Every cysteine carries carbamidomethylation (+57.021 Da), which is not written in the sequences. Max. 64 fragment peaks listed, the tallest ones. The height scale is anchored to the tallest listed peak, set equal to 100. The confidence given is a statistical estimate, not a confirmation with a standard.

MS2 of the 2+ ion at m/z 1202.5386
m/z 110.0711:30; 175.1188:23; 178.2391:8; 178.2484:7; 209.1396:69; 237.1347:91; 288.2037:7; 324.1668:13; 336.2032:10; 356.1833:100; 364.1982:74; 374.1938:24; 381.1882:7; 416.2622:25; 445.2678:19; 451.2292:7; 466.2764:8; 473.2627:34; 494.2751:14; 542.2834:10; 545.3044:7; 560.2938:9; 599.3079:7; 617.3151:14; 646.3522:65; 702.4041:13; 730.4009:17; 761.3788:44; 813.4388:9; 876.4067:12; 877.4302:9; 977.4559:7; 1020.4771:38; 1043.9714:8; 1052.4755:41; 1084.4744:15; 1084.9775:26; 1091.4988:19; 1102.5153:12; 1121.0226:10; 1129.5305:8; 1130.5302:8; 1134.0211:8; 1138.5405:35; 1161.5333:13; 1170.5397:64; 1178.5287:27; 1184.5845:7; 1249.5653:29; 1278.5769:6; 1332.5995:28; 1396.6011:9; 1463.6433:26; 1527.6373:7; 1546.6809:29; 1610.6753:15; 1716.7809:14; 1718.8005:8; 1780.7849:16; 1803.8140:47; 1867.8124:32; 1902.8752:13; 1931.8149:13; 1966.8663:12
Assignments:
175.12 y1 +R
288.20 y2 +I
416.26 y3 +Q
545.30 y4 +E
646.35 y5 +T
761.38 y6 +D
876.41 y7 +D
977.46 y8 +T
1091.50 y9 +N
1178.53 y10 +S
1249.57 y11 +A
1396.60 y12 +M(ox)
1527.64 y13 +M
1931.81 y17
1084.47 y19(2+) +HV
237.13 b2 +HV
374.19 b3 +H
473.26 b4 +V
560.29 b5 +S
617.32 b6 +G
730.40 b7 +L
877.43 b8 +M(ox)
1332.60 y12-64
1463.64 y13-64
1610.68 y14-64
1780.78 y16-64
1867.81 y17-64
1052.48 y19-64(2+)
356.18 b3-18
542.28 b5-18
599.31 b6-18
813.44 b8-64
209.14 a2
445.27 a4
702.40 a7
1170.54 parent-64(2+)
324.17 internal HVS
336.20 internal VHV
381.19 internal HVSG
110.07 H immonium
1084.98 y19(2+) M+1
Peptide: HVHVSGLM(ox)MM(ox)ASNTDDTEQIR (prob. 90%)
Molecular formula: C96H158N30O36S3; Monoisotopic mass: 2403.0617 Da; Error: +0.4 ppm; Explained intensity: 73%; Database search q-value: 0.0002; Neutral mass: 2403.063 Da

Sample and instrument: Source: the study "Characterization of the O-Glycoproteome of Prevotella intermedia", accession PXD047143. The biological source of the sample is Prevotella intermedia ATCC 25611 = DSM 20706. Recorded for this sample: strain: ATCC 25611. Proteins were subjected to digestion with trypsin. The measurements used Orbitrap Fusion Lumos as the mass spectrometer and HCD for fragmentation.